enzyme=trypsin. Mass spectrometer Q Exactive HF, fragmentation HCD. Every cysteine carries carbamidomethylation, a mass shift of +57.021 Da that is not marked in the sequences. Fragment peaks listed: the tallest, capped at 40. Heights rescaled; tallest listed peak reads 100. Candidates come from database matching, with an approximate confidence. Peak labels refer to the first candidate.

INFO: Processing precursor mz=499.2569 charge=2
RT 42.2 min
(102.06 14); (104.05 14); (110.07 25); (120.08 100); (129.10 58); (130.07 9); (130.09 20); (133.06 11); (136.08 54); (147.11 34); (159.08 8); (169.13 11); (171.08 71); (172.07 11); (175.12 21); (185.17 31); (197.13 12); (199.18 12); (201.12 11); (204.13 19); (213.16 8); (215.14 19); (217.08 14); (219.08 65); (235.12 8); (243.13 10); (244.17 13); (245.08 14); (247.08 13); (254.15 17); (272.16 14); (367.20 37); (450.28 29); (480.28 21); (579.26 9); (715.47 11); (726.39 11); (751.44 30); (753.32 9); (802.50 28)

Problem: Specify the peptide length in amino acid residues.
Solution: 9 amino acid residues.

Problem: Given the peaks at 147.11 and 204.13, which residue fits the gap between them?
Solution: Difference 57.02, in line with glycine (G) (residue mass 57.02).

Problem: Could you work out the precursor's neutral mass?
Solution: A neutral mass of 996.499 Da follows from (m/z − 1.00728) × 2.

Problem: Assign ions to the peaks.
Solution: 147.11 = y1 +K, 204.13 = y2 +G, 367.20 = y3 +Y, 480.28 = y4 +I, 751.44 = y7 +GTI, 247.08 = b2 +DM, 129.10 = y1-H2O, 130.09 = y1-NH3, 219.08 = a2, 254.15 = int(GTI-H2O), 272.16 = int(GTI), 104.05 = immonium M, 136.08 = immonium Y

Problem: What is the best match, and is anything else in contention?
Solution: DMGTIIYGK
Estimated confidence: 0.99

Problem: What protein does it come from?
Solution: Eukaryotic peptide chain release factor GTP-binding subunit ERF3A-like (LOC116298033, A0A6P8I442, Actinia tenebrosa), residues 386 to 394.